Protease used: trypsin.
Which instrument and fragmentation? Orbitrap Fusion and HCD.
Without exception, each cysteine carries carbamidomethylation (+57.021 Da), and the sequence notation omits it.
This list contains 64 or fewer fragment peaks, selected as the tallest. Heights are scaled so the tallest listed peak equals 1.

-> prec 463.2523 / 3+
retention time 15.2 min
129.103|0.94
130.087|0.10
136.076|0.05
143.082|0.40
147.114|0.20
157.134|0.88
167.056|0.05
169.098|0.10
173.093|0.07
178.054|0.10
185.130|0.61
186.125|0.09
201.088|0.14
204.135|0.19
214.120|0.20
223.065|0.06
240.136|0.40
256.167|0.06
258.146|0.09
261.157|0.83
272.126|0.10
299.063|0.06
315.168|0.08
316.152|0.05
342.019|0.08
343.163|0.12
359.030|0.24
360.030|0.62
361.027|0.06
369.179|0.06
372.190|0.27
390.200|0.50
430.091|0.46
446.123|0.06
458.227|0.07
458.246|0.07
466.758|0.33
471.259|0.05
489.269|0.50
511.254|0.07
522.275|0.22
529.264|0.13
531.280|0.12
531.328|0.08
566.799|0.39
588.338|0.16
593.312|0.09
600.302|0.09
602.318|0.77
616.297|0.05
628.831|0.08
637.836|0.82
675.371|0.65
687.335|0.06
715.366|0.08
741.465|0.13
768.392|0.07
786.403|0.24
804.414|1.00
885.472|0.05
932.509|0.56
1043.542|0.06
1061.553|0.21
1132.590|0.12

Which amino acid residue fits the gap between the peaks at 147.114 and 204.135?
Gap: 57.021 | Match: glycine (G) | Residue mass: 57.021

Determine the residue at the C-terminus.
K (lysine).

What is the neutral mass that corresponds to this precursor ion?
1386.735 Da, from (m/z − 1.00728) × 3.

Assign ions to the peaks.
147.114 is y1 +K | 204.135 is y2 +G | 261.157 is y3 +G | 390.200 is y4 +E | 489.269 is y5 +V | 588.338 is y6 +V | 675.371 is y7 +S | 804.414 is y8 +E | 932.509 is y9 +K | 466.758 is y9++ | 1061.553 is y10 +E | 531.280 is y10++ | 1132.590 is y11 +A | 566.799 is y11++ | 602.318 is y12++ +A | 637.836 is y13++ +A | 185.130 is b2 +IA | 256.167 is b3 +A | 129.103 is y1-H2O | 130.087 is y1-NH3 | 186.125 is y2-H2O | 372.190 is y4-H2O | 471.259 is y5-H2O | 786.403 is y8-H2O | 458.246 is y9-NH3++ | 1043.542 is y10-H2O | 522.275 is y10-H2O++ | 593.312 is y12-H2O++ | 628.831 is y13-H2O++ | 157.134 is a2 | 143.082 is internal-AA | 173.093 is internal-AE-CO | 201.088 is internal-AE | 214.120 is internal-AAA | 240.136 is internal-EK-H2O | 258.146 is internal-EK | 272.126 is internal-AAE | 316.152 is internal-ESV | 343.163 is internal-AAAE | 458.227 is internal-AEKE

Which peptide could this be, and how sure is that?
IAAAEKESVVEGGK (prob. 0.99)

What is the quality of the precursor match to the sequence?
The error is -0.3 ppm relative to the theoretical m/z of 463.2524.

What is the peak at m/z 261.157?
m/z 261.157 is identified as y3, representing the last 3 residues (GGK), charge 1+.

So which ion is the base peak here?
The peak at m/z 804.414 is the ion y8, which here means the last 8 residues (ESVVEGGK), charge 1+.